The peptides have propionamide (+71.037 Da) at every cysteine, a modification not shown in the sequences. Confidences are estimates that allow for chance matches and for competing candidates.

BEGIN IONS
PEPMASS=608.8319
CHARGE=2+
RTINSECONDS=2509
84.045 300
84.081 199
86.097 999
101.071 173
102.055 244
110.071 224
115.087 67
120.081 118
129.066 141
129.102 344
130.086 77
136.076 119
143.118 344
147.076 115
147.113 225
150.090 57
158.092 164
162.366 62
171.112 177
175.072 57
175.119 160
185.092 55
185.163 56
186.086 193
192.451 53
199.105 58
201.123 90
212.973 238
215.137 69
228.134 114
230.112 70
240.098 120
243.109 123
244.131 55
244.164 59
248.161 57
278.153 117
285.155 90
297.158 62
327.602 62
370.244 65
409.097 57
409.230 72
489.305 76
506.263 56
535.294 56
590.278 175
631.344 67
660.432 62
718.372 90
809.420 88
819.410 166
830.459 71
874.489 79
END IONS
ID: GLGGLTSLQNEK
Confidence: 0.99
Competing matches: -
Monoisotopic mass: 1215.6459 Da
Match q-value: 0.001
Protein's organism: Bos taurus
Order not shown by the fragments: G1-L2, L5-T6, L8-E11
Fragment matches: Imm-E-H2O at 84.045, Imm-K-NH3 at 84.081, Imm-L/I at 86.097, Imm-Q at 101.071, Imm-E at 102.055, y1-H2O at 129.102, y1-NH3 at 130.086, a2 at 143.118, y1 at 147.113, b2 at 171.112, b3 at 228.134, b4 at 285.155, y5 at 631.344, y6 at 718.372

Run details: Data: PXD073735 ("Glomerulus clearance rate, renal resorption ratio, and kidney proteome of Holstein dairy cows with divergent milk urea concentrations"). The biological material was derived from Bos taurus. Conditions of this sample: strain: German Holstein; material: kidney cortex and medulla; medium: total mixed ration, 15% crude protein. Digestion: trypsin. The mass spectrometer was Q Exactive HF.